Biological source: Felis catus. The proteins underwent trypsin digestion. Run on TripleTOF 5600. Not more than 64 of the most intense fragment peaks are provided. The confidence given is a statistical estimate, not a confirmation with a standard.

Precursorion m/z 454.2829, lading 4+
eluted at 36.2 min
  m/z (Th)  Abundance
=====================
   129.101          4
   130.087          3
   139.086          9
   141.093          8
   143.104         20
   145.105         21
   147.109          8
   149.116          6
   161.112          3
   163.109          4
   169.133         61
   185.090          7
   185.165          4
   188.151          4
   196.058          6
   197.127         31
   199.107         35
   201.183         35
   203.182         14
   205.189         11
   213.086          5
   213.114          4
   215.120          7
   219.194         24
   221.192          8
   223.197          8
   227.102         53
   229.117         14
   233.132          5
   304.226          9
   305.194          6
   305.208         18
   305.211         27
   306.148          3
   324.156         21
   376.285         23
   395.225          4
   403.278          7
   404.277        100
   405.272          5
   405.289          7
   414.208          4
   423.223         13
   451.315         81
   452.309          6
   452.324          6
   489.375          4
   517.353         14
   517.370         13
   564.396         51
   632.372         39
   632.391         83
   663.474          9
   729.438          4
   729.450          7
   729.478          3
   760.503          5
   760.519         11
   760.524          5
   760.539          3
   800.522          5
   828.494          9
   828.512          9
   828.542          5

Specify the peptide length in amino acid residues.
It has 11 residues.

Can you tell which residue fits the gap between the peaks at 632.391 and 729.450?
A gap of 97.059 fits proline (P), residue mass 97.053.

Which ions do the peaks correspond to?
whole tag 305.211; internal PEP 324.156; a1 376.285; b1 404.277; internal PVPE 423.223; y1 451.315; a2 489.375; b2 517.370; y2 564.396; b3 632.391; y3 663.474; b4 729.450; y4 760.524; a5 800.522; b5 828.512

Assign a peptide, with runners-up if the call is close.
[iTRAQ8plex]-VLDPVPEPVIK[iTRAQ8plex]
Assignment confidence: 99%
Other possibilities: nothing close

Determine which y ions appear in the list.
y1, y2, y3 and y4.

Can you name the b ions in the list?
b1, b2, b3, b4 and b5.

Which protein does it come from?
Ig-like domain-containing protein (CD48, A0ABI7XTJ8), residues 124 to 134.

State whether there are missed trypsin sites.
Missed sites: 0.